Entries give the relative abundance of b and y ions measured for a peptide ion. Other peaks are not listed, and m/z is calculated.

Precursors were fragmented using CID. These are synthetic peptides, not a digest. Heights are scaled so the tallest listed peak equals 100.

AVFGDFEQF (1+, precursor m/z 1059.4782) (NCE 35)
894.399|100% b8
889.373|80% y7
766.341|63% b7
637.298|24% b6
742.304|11% y6
490.230|7% b5
570.256|5% y4
423.187|2% y3
685.283|2% y5

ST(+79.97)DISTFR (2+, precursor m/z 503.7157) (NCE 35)
510.267|100% y4
738.378|34% y6
423.235|26% y3
623.351|26% y5
322.187|19% y2
269.053|13% b2
384.080|12% b3
175.119|8% y1
497.164|8% b4
584.196|5% b5
460.200|4% y7^2
685.244|3% b6
832.312|2% b7

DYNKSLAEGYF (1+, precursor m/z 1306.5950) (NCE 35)
1141.516|100% b10
921.431|46% b8
1191.568|35% y10
792.389|25% b7
721.352|22% b6
978.453|17% b9
1028.505|17% y9
914.462|15% y8
608.267|10% b5
521.235|9% b4
586.251|4% y5
786.367|4% y7
393.140|2% b3
699.335|2% y6
515.214|1% y4

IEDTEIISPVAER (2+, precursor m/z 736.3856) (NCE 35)
658.352|100% y6
771.436|64% y7
814.419|46% b7
884.520|46% y8
701.335|43% b6
571.320|38% y5
588.251|23% b5
901.451|11% b8
1013.563|11% y9
1229.637|9% y11
459.209|7% b4
243.134|4% b2
358.161|4% b3
1097.573|4% b10
1114.610|4% y10
375.199|3% y3
1297.652|3% b12
304.162|2% y2
615.322|2% y11^2
1168.610|2% b11
557.809|1% y10^2

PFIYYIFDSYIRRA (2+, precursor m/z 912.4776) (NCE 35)
765.437|100% y6
1059.519|37% b8
867.954|24% b13^2
684.339|16% b5
797.423|15% b6
863.951|8% y13^2
358.213|7% b3
521.276|7% b4
790.417|5% y12^2
944.492|4% b7
880.464|3% y7
570.812|2% y9^2
652.343|2% y10^2
678.405|2% y5
733.875|2% y11^2
1027.532|2% y8
1140.616|2% y9
1579.827|2% y12
1578.799|1% b12

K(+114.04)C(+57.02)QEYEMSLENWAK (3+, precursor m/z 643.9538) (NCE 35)
542.215|100% b7^2
706.795|92% b10^2
847.431|86% y7
585.731|77% b8^2
892.374|72% b13^2
518.272|66% y4
856.856|66% b12^2
760.399|65% y6
476.695|55% b6^2
952.383|54% b6
489.739|48% y8^2
978.471|29% y8
404.229|28% y3
424.219|25% y7^2
763.816|23% b11^2
380.703|19% y6^2
412.174|19% b5^2
764.343|18% y12^2
823.340|18% b5
660.277|16% b4
1083.423|16% b7
218.150|11% y2
844.358|11% y13^2
403.176|10% b2
647.315|10% y5
554.261|9% y9^2
635.792|8% y10^2
531.234|7% b3
1170.455|7% b8
1107.514|4% y9
330.642|3% b4^2
700.314|3% y11^2
259.640|2% y4^2
266.121|1% b3^2
324.161|1% y5^2

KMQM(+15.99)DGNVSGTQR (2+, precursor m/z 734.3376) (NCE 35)
818.411|100% y8
548.279|56% y5
650.264|50% b5
670.290|28% y12^2
933.438|28% y9
647.347|22% y6
1080.474|22% y10
461.247|17% y4
761.390|11% y7
920.396|11% b8
1208.532|11% y11
1339.573|11% y12
260.143|6% b2
604.770|6% y11^2

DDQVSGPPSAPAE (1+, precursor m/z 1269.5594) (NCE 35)
954.416|100% b10
668.325|41% y7
725.346|19% y8
812.378|18% y9
1122.506|17% b12
883.379|9% b9
911.447|4% y10
1039.505|3% y11
1051.469|3% b11
1154.532|3% y12
571.272|2% y6
699.294|1% b7

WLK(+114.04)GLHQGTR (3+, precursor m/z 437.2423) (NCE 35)
505.778|100% y8^2
384.709|35% y7^2
562.320|28% y9^2
271.658|16% b3^2
300.171|15% b2
425.240|15% b6^2
598.306|15% y5
461.247|11% y4
568.304|11% b9^2
333.188|6% y3
542.309|5% b3
356.198|4% y6^2
489.269|3% b7^2
599.330|3% b4
175.119|1% y1
768.411|1% y7